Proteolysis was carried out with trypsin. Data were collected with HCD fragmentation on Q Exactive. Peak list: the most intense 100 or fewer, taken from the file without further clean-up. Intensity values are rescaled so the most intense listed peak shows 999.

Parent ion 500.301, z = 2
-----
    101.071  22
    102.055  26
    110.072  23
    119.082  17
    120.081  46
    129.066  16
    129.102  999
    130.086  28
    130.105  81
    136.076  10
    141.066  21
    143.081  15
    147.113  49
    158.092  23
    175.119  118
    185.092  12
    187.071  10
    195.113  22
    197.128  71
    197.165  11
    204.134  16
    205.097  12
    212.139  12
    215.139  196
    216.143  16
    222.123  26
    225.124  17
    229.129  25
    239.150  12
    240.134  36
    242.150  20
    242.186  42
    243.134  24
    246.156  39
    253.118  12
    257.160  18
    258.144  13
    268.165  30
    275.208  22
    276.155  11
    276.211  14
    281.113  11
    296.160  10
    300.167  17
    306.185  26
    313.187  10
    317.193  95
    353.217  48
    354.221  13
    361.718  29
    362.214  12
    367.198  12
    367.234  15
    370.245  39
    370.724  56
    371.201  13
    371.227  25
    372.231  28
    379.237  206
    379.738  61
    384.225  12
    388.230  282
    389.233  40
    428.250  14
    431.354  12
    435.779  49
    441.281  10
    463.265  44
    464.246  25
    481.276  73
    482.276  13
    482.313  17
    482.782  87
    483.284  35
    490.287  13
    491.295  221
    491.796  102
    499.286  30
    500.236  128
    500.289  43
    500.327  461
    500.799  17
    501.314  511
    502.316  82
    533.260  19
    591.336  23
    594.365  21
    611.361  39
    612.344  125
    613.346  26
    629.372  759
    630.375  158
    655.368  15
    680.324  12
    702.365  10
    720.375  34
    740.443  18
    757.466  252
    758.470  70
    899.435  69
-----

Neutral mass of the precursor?
998.587 Da, which is the difference m/z − 1.00728 multiplied by 2.

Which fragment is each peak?
ion	m/z
y1 +R	175.119
y2 +A	246.156
y3 +A	317.193
y4 +A	388.230
y6 +QL	629.372
y7 +K	757.466
y7(2+)	379.237
y8(2+) +L	435.779
b2 +EL	243.134
y1-NH3	158.092
y2-NH3	229.129
y3-NH3	300.167
y4-NH3	371.201
y6-NH3	612.344
y7-NH3	740.443
y7-NH3(2+)	370.724
b2-H2O	225.124
b3-H2O	353.217
b4-H2O	481.276
b5-H2O	594.365
a1	102.055
a2	215.139
parent-H2O(2+)	491.295
internal-AA	143.081
internal-QL	242.150
internal-LK	242.186
internal-KQ	257.160
internal-QLA	313.187
internal-LKQ	370.245
internal-QLAA	384.225
internal-KQLA	441.281
immonium Q	101.071
a2 13C	216.143
b3-H2O 13C	354.221
y7-NH3(2+) 13C	371.227
y7(2+) 13C	379.738
y4 13C	389.233
b4-H2O 13C	482.276
parent-H2O(2+) 13C	491.796
y6-NH3 13C	613.346
y6 13C	630.375
y7 13C	758.470

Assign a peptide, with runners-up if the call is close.
- ELKQLAAAR - 0.99

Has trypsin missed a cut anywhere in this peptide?
Yes, 1: after K3.

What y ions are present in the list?
y1, y2, y3, y4, y6, y7 and y8.

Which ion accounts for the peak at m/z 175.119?
m/z 175.119 is assigned as y1, that is, the last residue (R), charge 1+.

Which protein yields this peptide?
Spectrin alpha chain, non-erythrocytic 1 (SPTAN1, Q13813), residues 1854 to 1862.